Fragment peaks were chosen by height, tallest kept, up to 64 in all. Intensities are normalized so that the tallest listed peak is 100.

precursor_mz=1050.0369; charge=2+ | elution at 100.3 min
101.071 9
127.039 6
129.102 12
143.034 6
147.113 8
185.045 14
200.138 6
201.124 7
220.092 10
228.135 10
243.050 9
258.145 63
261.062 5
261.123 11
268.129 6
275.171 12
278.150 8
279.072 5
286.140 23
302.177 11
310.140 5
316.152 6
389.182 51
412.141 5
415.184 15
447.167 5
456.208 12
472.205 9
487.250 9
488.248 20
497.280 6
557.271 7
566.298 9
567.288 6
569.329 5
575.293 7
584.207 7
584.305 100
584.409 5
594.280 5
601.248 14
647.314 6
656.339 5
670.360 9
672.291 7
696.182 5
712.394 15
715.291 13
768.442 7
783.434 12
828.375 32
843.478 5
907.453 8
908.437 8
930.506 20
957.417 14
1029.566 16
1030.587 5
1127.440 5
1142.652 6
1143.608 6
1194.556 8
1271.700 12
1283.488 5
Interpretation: (cam)-DLEGENIEIVFAKPPDQK [0.70]; something else [0.30]
Observed mass: 2098.059 Da
Peak assignments: [(101.071, "immonium Q"), (129.102, "y1-H2O"), (147.113, "y1"), (200.138, "internal AK"), (228.135, "internal NI"), (258.145, "a2"), (268.129, "b2-H2O"), (275.171, "y2"), (286.140, "b2"), (310.140, "internal PPD"), (415.184, "b3"), (472.205, "b4"), (487.250, "y4"), (566.298, "y5-H2O"), (584.305, "y5"), (601.248, "b5"), (712.394, "y6"), (715.291, "b6"), (783.434, "y7"), (828.375, "b7"), (930.506, "y8"), (957.417, "b8"), (1029.566, "y9"), (1142.652, "y10"), (1271.700, "y11")]

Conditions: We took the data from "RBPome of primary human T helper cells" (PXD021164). Source species: Homo sapiens. Recorded for this sample: material: induced regulatory CD4+ T cells; treatment: UV crosslinking; extract: oligo-dT RNA interactome capture eluate, RNase treated. The protease used was trypsin. Acquisition: HCD on Q Exactive HF.